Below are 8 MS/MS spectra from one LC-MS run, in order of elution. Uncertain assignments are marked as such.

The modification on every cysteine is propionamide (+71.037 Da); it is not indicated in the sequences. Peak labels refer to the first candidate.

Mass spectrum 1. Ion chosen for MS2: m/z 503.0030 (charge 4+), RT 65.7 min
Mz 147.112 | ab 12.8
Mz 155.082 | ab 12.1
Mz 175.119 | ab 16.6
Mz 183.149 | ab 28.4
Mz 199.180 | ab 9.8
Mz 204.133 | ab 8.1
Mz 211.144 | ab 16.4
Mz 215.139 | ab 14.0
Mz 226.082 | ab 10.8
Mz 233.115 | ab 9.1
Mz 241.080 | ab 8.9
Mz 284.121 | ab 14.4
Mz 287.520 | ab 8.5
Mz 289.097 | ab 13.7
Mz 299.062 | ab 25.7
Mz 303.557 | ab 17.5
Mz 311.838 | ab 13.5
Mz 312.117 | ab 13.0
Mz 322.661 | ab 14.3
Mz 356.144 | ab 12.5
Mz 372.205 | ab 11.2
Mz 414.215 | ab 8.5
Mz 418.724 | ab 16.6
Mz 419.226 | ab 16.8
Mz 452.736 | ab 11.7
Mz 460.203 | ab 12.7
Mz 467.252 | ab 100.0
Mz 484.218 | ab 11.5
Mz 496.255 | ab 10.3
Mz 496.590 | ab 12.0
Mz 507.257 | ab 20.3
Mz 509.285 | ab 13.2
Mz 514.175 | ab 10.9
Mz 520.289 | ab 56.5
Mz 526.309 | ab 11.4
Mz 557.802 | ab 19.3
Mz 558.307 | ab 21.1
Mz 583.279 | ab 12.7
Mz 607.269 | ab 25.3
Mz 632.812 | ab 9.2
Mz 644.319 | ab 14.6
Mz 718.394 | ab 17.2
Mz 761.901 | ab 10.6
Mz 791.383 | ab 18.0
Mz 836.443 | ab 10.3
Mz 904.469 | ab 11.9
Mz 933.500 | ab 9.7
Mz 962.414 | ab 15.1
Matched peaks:
- y1 +R, 175.119
- y4 +PFT, 520.289
- y7 +GMK, 836.443
- y7^2, 418.724
- y8 +P, 933.500
- y8^2, 467.252
- y8^3, 311.838
- b4, 460.203
- b5 +F, 607.269
- b8 +PEE, 962.414
- y11-NH3^2, 644.319
- int(PEE), 356.144
- int(PGMK), 414.215
- y7^2+i, 419.226
Peptide: DTKDFPEELPGMKPFTR picked at isotope +1
Confidence: 90%
Mods: none | Formula: C90H138N22O28S | Calculated mass: 2006.9772 Da | Share of listed intensity explained: 41% | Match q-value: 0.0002 | Residues whose order the peaks leave open: D1-D4, P6-E8, G11-K13, P14-T16

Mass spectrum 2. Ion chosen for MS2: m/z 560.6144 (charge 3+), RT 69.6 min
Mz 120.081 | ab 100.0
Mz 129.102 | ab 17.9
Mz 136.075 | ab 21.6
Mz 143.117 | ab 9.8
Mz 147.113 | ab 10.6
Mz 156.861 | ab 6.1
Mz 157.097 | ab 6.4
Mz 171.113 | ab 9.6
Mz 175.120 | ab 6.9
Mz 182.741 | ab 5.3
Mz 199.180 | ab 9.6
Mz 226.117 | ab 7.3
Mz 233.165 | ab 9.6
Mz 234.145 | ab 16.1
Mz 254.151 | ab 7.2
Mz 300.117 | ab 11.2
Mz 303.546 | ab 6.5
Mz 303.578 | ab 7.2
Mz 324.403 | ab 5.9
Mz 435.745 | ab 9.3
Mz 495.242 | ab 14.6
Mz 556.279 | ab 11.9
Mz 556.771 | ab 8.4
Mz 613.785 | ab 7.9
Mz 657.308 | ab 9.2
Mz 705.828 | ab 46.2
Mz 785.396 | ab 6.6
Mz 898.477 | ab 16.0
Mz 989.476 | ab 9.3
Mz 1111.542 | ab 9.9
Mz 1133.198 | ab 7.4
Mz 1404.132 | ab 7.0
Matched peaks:
- y1 +K, 147.113
- y2 +S, 234.145
- y11, 1111.542
- y11^2, 556.279
- y12^2 +D, 613.785
- y13^2 +S, 657.308
- y14^2 +P, 705.828
- b2 +VG, 157.097
- a2, 129.102
- int(PSD), 300.117
Peptide: VGIPSDPSADMGALISK with a sodium ion in place of a proton (+21.982 Da); the site is not settled
Confidence: 40%

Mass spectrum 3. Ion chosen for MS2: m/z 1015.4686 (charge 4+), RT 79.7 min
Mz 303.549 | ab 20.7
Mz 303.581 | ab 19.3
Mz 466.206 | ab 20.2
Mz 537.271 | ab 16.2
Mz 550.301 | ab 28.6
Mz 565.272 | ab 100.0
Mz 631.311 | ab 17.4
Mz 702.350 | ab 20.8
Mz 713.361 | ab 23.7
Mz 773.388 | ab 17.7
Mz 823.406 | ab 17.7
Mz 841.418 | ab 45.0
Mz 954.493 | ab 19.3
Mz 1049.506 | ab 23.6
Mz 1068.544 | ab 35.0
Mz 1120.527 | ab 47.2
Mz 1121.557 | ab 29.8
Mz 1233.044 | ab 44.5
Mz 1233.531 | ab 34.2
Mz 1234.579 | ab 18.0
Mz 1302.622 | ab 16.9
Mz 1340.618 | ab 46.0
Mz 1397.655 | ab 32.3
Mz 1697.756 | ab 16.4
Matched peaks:
- y4, 550.301
- y5 +Y, 713.361
- y6 +Q, 841.418
- y7 +I, 954.493
- y8 +N, 1068.544
- y11 +SNQ, 1397.655
- y22^2, 1340.618
- b4, 466.206
- b5 +V, 565.272
- b22^2, 1233.044
- y6-H2O, 823.406
Peptide: HNDVVPTM[Oxidation]AQGVLEYKDTYGDDPVSNQNIQYFLDR picked at isotope +1
Confidence: 50%
Runners-up: HNDVVPTM[Oxidation]AQ[Deamidated]GVLEYKDTYGDDPVSNQNIQYFLDR, probability 20%; HNDVVPTM[Oxidation]AQGVLEYKDTYGDDPVSN[Deamidated]QNIQYFLDR, probability 15%
A deamidated peptide is hard to tell from a heavier isotope of the unmodified one.

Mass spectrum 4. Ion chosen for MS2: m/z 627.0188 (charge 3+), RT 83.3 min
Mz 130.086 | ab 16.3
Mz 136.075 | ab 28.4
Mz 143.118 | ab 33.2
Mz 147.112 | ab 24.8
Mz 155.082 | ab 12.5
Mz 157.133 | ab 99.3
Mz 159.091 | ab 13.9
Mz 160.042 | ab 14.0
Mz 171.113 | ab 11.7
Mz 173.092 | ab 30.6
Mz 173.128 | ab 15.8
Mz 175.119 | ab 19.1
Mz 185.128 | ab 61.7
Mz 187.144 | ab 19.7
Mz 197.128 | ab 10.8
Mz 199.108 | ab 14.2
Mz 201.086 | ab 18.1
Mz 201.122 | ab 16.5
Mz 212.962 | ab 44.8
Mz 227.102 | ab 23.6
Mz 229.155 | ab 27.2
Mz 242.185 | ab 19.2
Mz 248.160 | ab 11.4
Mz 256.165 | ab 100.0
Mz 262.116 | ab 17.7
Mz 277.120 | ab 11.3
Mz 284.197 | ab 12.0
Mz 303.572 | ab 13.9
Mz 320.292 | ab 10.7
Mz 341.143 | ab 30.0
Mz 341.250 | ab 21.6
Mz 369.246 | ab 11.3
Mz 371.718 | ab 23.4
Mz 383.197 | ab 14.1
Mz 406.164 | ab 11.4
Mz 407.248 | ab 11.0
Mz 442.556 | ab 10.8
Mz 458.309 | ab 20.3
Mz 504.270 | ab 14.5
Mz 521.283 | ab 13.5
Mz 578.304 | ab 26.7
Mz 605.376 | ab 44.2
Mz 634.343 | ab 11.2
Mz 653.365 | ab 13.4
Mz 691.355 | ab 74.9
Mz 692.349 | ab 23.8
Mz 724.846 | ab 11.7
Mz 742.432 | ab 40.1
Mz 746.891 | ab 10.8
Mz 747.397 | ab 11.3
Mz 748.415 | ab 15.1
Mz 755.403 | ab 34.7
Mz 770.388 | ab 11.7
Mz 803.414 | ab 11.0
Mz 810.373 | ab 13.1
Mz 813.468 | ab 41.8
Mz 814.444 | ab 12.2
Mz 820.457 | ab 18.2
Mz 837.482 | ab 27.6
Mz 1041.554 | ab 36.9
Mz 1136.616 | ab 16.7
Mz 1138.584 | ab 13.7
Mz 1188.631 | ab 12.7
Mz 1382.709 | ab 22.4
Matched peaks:
- y1 +R, 175.119
- y4 +LLG, 458.309
- y5 +F, 605.376
- y6 +H, 742.432
- y6^2, 371.718
- y7 +A, 813.468
- y7^2, 407.248
- y9 +PM, 1041.554
- y9^2, 521.283
- y10^2 +N, 578.304
- y12^2 +PE, 691.355
- y13^2 +K, 755.403
- b2 +AI, 185.128
- b3 +A, 256.165
- b4 +L, 369.246
- b8, 837.482
- b11 +PMA, 1136.616
- y10-NH3, 1138.584
- y13-NH3^2, 746.891
- b8-NH3, 820.457
- a2, 157.133
- int(LG-CO), 143.118
- int(LG), 171.113
- int(PE-CO), 199.108
- int(PE), 227.102
- int(LK), 242.185
- int(LLG), 284.197
- int(PEN), 341.143
- y13-NH3^2+i, 747.397
Peptide: AIALKPENPMAHFLLGR picked at isotope +1
Confidence: 99%
Mods: none | Formula: C86H140N24O21S | Calculated mass: 1877.0346 Da | Share of listed intensity explained: 60% | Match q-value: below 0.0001 | Residues whose order the peaks leave open: A1-I2, P6-E7, P9-M10, L14-G16

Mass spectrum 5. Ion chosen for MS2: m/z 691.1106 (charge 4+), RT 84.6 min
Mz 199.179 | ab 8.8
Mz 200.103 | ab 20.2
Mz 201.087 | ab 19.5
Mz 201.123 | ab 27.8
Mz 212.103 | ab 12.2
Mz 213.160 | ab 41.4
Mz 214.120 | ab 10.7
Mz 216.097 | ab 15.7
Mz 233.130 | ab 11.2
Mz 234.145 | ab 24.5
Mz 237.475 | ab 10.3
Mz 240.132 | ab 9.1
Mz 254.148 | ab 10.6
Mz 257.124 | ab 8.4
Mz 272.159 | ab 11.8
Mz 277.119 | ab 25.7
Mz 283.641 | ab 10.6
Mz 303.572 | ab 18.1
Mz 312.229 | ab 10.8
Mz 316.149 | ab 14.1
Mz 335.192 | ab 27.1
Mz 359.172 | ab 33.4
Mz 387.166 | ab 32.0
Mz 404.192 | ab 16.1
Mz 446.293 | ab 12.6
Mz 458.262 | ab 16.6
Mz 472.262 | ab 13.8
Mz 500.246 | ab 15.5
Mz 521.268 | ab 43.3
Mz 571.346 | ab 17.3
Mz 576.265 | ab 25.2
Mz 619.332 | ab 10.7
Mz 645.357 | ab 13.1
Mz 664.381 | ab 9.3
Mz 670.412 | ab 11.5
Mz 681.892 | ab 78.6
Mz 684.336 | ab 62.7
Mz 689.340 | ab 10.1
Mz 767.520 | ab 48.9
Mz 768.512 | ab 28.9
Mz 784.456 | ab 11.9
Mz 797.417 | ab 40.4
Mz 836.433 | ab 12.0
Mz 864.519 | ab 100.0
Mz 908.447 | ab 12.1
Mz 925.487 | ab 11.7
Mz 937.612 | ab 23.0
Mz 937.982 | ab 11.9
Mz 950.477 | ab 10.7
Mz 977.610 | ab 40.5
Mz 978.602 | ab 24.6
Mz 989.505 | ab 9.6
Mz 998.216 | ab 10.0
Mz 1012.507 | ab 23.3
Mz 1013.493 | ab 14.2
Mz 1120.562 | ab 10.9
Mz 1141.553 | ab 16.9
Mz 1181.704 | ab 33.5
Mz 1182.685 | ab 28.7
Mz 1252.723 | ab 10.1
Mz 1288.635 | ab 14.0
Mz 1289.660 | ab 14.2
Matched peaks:
- y2 +SK, 234.145
- y3 +T, 335.192
- y4 +W, 521.268
- y5 +Y, 684.336
- y6 +L, 797.417
- y7 +Q, 925.487
- y8 +S, 1012.507
- y9 +E, 1141.553
- y10 +F, 1288.635
- b2 +IV, 213.160
- b3 +V, 312.229
- b6 +TSA, 571.346
- b7 +V, 670.412
- b8 +N, 784.456
- y7-NH3, 908.447
- int(SLD), 316.149
- int(PYSLD), 576.265
Peptide: IVVTSAVNPYSLDIFESQLYWTSK picked at isotope +1
Confidence: 99%
Mods: none | Formula: C129H194N28O39 | Calculated mass: 2759.4058 Da | Share of listed intensity explained: 31% | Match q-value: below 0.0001 | Residues whose order the peaks leave open: I1-V2, T4-A6, P9-I14, S23-K24

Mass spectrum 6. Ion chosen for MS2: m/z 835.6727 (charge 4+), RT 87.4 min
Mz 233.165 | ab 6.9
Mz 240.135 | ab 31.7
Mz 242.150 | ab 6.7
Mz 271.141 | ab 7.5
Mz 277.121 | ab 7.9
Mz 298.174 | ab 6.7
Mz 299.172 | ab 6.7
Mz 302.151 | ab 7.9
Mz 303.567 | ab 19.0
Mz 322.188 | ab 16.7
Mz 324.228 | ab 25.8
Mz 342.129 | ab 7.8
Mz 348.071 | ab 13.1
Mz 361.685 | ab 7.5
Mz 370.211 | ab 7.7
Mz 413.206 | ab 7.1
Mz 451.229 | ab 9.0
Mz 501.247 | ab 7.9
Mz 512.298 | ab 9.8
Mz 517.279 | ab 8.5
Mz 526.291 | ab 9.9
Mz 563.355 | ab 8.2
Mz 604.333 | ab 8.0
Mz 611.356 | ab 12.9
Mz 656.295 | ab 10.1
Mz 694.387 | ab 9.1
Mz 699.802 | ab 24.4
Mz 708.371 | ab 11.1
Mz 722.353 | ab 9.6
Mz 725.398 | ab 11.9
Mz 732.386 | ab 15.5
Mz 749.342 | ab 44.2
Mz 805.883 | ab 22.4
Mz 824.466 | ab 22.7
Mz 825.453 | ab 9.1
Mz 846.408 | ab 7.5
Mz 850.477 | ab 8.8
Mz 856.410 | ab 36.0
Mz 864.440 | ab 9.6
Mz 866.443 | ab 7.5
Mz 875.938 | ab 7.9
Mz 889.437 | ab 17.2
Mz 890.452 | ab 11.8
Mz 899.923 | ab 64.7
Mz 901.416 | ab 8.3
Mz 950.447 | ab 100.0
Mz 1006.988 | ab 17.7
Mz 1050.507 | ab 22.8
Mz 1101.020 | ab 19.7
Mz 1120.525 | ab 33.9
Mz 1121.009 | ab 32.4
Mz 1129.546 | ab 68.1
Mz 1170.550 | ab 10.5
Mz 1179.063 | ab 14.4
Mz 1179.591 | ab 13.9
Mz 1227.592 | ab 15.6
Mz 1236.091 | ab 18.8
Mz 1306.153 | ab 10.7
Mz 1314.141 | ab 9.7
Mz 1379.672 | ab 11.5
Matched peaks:
- y2 +FR, 322.188
- y3 +E, 451.229
- y5 +RD, 722.353
- y5^2, 361.685
- y11^2, 656.295
- y12^2 +S, 699.802
- y13^2 +V, 749.342
- y14^2 +L, 805.883
- y15^2 +T, 856.410
- y16^2 +S, 899.923
- y17^2 +T, 950.447
- y18^2 +I, 1006.988
- y19^2 +S, 1050.507
- y20^2 +T, 1101.020
- y21^2 +G, 1129.546
- y22^2 +V, 1179.063
- y23^2 +N, 1236.091
- y25^2 +GV, 1314.141
- y26^2 +M, 1379.672
- y21-H2O^2, 1120.525
- y21-NH3^2, 1121.009
- y22-NH3^2, 1170.550
- y23-NH3^2, 1227.592
- b3-H2O, 240.135
- b6-H2O, 563.355
- b7-H2O, 694.387
- b9-H2O, 850.477
- int(GVN), 271.141
- int(EF), 277.121
- int(IMG), 302.151
- int(PII), 324.228
- int(GVNV), 370.211
- int(PIIMGV), 611.356
Peptide: ASVPIIMGVNVGTSITSTLVSMAQSGDRDEFR picked at isotope +1
Confidence: 99%
Mods: none | Formula: C141H236N40O49S2 | Calculated mass: 3337.6646 Da | Share of listed intensity explained: 73% | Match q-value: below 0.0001 | Residues whose order the peaks leave open: A1-I6, G8-V9, M22-D27, R28-D29, F31-R32

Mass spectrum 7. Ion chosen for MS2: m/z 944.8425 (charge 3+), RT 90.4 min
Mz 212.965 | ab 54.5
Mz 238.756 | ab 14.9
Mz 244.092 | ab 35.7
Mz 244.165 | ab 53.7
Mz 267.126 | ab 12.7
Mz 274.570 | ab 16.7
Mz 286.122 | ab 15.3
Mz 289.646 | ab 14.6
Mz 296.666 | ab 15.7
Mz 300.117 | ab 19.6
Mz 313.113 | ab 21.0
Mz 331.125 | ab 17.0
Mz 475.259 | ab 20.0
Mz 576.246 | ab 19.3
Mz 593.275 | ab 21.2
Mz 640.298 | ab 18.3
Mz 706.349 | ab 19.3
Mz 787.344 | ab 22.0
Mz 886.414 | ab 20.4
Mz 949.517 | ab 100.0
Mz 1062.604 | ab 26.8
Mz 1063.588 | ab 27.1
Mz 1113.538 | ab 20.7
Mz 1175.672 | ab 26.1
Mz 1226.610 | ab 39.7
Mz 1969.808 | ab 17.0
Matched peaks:
- y2 +PK, 244.165
- y8, 949.517
- y8^2, 475.259
- y9 +L, 1062.604
- y10 +I, 1175.672
- b2 +NE, 244.092
- b3 +S, 331.125
- b7, 787.344
- b8 +V, 886.414
- b10 +VQ, 1113.538
- b11 +L, 1226.610
- b3-H2O, 313.113
- b6-H2O, 640.298
- int(PYANFI), 706.349
Peptide: NESIDVEVVQLISTEILPYANFIPK picked at isotope +1
Confidence: 90%
Mods: none | Formula: C130H207N29O41 | Calculated mass: 2830.5004 Da | Share of listed intensity explained: 64% | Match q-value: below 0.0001 | Residues whose order the peaks leave open: N1-E2, I4-E7, V9-Q10, I12-E15, P18-I23, P24-K25

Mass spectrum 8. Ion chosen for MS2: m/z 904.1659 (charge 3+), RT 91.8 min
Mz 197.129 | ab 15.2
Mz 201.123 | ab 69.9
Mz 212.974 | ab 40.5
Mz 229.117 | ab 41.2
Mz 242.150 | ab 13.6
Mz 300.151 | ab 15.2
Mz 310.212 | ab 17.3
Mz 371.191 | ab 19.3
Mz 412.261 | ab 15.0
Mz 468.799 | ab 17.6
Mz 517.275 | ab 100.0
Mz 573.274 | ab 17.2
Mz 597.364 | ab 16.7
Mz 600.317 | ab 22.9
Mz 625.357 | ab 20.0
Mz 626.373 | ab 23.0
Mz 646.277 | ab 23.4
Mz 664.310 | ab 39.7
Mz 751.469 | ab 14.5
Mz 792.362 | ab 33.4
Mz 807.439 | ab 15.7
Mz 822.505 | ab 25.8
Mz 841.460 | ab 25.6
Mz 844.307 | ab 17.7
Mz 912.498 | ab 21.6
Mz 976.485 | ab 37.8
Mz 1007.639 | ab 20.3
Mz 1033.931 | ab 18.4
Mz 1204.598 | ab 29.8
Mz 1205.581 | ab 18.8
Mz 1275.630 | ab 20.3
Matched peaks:
- y4, 517.275
- y5 +M[Oxidation], 664.310
- y6 +Q, 792.362
- y8 +AL, 976.485
- y10 +DL, 1204.598
- y11 +A, 1275.630
- b2 +DL, 229.117
- b6, 625.357
- a2, 201.123
- int(PV), 197.129
- int(QL), 242.150
- int(PVI), 310.212
- int(AIAD), 371.191
Peptide: DLSPVIVTQLALAIADLALQM[Oxidation]PSWK picked at isotope +1
Confidence: 85%
Runners-up: DLSPVIVTQ[Deamidated]LALAIADLALQM[Oxidation]PSWK, probability 5%
A deamidated peptide is hard to tell from a heavier isotope of the unmodified one.
Mods: oxidation on M21 | Formula: C124H205N29O36S | Calculated mass: 2708.4823 Da | Share of listed intensity explained: 55% | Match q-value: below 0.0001 | Residues whose order the peaks leave open: D1-L2, S3-I6, V7-I14, D16-L17, A18-L19, P22-K25

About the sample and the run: Source organism: Bos taurus. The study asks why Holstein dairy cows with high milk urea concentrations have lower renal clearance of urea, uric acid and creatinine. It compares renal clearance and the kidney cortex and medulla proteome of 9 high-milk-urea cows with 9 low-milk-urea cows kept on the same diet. The sample: strain: German Holstein; material: kidney cortex and medulla; medium: total mixed ration, 15% crude protein. Enzymatic digestion was performed using trypsin. Note that the instrument was Q Exactive HF.